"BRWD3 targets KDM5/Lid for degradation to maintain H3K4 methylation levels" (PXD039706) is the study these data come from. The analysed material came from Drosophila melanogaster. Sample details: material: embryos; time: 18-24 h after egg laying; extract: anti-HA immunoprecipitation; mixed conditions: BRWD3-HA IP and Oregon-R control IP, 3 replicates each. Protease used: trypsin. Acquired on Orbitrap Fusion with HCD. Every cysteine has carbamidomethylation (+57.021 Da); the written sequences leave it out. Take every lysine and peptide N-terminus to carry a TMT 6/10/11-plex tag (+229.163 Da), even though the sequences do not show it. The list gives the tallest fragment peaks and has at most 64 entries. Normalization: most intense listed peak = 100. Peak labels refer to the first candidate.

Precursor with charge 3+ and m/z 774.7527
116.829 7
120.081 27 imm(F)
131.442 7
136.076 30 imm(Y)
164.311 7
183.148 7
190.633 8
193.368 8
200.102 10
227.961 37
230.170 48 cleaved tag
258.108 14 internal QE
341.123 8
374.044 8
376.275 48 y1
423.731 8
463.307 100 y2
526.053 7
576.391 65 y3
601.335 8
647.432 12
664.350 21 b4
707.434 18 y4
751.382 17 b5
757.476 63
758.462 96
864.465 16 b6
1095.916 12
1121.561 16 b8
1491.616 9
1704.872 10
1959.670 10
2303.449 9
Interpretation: DGYVSLQEYIAFMISK
Confidence: 99%
Calculated monoisotopic mass: 2321.2383 Da | Backbone bonds with an ion: 8 of 15 | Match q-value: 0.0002 | Protein: Spectrin alpha chain (alpha-Spec, P13395) | Measured neutral mass: 2321.236 Da | Order taken from the database: D1-V4, Q7-E8, Y9-F12